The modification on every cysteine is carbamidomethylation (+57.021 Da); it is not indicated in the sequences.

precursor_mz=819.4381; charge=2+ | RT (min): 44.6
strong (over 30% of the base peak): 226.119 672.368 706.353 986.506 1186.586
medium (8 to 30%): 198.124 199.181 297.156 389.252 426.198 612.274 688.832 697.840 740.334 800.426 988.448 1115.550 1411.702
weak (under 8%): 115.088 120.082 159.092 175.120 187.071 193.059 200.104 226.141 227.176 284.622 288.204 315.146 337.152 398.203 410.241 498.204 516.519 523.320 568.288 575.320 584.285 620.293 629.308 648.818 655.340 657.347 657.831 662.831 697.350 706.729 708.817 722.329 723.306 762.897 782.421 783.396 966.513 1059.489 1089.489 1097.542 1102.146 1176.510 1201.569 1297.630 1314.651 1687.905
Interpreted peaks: 175.120 y1, 288.204 y2, 389.252 y3, 575.320 y5, 672.368 y6, 800.426 y7, 986.506 y8, 1115.550 y9, 1186.586 y10, 1314.651 y11, 657.831 y11 2+, 1411.702 y12, 706.353 y12 2+, 762.897 y13 2+, 227.176 b2, 523.320 b5, 966.513 b8, 655.340 y6-NH3, 782.421 y7-H2O, 783.396 y7-NH3, 1097.542 y9-H2O, 1297.630 y11-NH3, 648.818 y11-H2O 2+, 697.350 y12-H2O 2+, 697.840 y12-NH3 2+, 199.181 a2, 187.071 int. GE, 198.124 int. PQ-CO, 200.104 int. QA, 226.119 int. PQ, 297.156 int. PQA, 315.146 int. WQ, 410.241 int. LPQA, 426.198 int. PQAE, 740.334 int. PQAEWQ, 159.092 imm W
Top candidate: ILPQAEWQPGETLR
Probability: 99%
PTMs: none
Monoisotopic mass: 1636.8573 Da
Precursor error: +2.6 ppm
Cleavages seen: 12 of 13
Neutral mass: 1636.862 Da
Order taken from the database: G10-E11

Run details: The sample was sourced from Homo sapiens. The fragments were produced by HCD.